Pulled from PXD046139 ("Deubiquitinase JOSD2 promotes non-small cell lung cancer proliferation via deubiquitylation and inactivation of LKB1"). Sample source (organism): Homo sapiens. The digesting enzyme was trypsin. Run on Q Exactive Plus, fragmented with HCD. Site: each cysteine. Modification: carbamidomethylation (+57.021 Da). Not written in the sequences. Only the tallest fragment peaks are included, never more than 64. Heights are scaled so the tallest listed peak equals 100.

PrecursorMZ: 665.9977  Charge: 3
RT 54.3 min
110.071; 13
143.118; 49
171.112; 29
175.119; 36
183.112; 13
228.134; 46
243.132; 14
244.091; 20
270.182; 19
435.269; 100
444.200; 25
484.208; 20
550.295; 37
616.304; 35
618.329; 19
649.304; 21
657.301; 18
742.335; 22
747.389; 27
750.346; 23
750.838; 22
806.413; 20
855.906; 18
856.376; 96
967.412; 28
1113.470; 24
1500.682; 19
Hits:
1) GLVQVWSLEQPEWHCK (confidence 90%)
PTMs: only the fixed ones
Formula: C91H134N24O25S
Precursor mass error: +2.0 ppm
Cleavages seen: 7 of 15
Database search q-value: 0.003
Protein: WD repeat-containing protein WRAP73 (WRAP73, Q9P2S5)
Order not fixed by the main ion series: G1-L2, Q4-V5, S7-L8, E9-Q10, P11-W13, H14-K16
Ion assignments: 444.200 [y3], 856.376 [y6], 1113.470 [y8], 657.301 [y10(2+)], 750.346 [y11(2+)], 171.112 [b2], 270.182 [b3], 967.412 [y7-NH3], 484.208 [y7-NH3(2+)], 143.118 [a2], 228.134 [internal-VQ], 243.132 [internal-LE], 110.071 [immonium H]